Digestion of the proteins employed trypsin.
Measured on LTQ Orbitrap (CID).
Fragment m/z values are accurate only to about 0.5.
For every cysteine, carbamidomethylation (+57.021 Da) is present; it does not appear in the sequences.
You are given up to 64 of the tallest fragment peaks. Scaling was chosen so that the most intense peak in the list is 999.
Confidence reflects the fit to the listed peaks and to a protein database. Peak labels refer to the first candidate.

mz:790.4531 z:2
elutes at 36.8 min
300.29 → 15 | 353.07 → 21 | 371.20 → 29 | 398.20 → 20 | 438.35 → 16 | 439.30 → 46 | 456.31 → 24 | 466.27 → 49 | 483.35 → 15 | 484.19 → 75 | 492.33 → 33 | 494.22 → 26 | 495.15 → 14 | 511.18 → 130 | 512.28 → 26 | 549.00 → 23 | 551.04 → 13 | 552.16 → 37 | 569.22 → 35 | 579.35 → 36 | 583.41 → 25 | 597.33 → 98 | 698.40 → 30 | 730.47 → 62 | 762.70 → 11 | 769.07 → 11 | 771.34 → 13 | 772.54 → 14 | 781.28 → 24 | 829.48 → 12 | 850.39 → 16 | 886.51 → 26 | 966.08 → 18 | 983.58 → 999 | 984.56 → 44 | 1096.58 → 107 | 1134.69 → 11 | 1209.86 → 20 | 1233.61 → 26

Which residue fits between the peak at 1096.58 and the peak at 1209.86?
The spacing of 113.28 matches leucine or isoleucine (L/I), whose residue mass is 113.08.

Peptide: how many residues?
The peptide has 15 residues.

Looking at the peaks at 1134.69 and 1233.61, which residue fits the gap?
The spacing comes out at 98.92. That corresponds to valine (V), residue mass 99.07.

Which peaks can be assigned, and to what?
583.41: y(5)
730.47: y(6)
886.51: y(8)
983.58: y(9)
492.33: y(9)²⁺
1096.58: y(10)
549.00: y(10)²⁺
1209.86: y(11)
698.40: y(13)²⁺
371.20: b(4)
484.19: b(5)
597.33: b(6)
1134.69: b(11)
1233.61: b(12)
353.07: b(4)-H2O
466.27: b(5)-H2O
579.35: b(6)-H2O
456.31: a(5)
569.22: a(6)
984.56: y(9)+i

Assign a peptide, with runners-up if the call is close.
IAGELLPGVFHVTAR (confident, 99%)

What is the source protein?
Pyruvate:ferredoxin oxidoreductase (nifJ, A0A1F2PLS7, Acetobacterium wieringae), residues 100 to 114.